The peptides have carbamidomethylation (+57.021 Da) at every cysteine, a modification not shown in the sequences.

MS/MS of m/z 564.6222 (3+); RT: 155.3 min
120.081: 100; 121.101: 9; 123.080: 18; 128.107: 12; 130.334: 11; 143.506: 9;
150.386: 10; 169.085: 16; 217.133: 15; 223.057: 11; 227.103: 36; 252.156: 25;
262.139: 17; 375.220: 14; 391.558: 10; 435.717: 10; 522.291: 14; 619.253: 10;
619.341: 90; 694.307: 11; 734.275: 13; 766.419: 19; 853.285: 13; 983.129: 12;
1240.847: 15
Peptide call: SPEPEATLTFPFLDK, probability 90%
Formula: C79H118N16O25
Calculated monoisotopic mass: 1690.8454 Da
Bonds covered: 5 of 14
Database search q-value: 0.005
Source protein: LIM and calponin homology domains-containing protein 1 (Limch1, Q3UH68)
Protein positions: 719-733
Taxon: Mus musculus
Precursor neutral mass: 1690.845 Da
Residues whose order the peaks leave open: S1-T9, D14-K15
Ion assignments:
120.081: 100 "imm F"; 121.101: 9 "unassigned"; 123.080: 18 "unassigned"; 128.107: 12 "unassigned"; 130.334: 11 "unassigned"; 143.506: 9 "unassigned";
150.386: 10 "unassigned"; 169.085: 16 "unassigned"; 217.133: 15 "unassigned"; 223.057: 11 "unassigned"; 227.103: 36 "int PE"; 252.156: 25 "unassigned";
262.139: 17 "y2"; 375.220: 14 "y3"; 391.558: 10 "unassigned"; 435.717: 10 "unassigned"; 522.291: 14 "y4"; 619.253: 10 "unassigned";
619.341: 90 "y5"; 694.307: 11 "b7-H2O"; 734.275: 13 "unassigned"; 766.419: 19 "y6"; 853.285: 13 "unassigned"; 983.129: 12 "unassigned";
1240.847: 15 "unassigned"

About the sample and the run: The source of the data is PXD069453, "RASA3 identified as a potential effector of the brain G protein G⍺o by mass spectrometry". Sample: Mus musculus. Conditions of this sample: material: whole brain lysate immunoprecipitate; treatment: control IgG IP; extract: gel plug in-gel tryptic digest. Digest: trypsin. Instrument = Q Exactive Plus; fragmentation = HCD.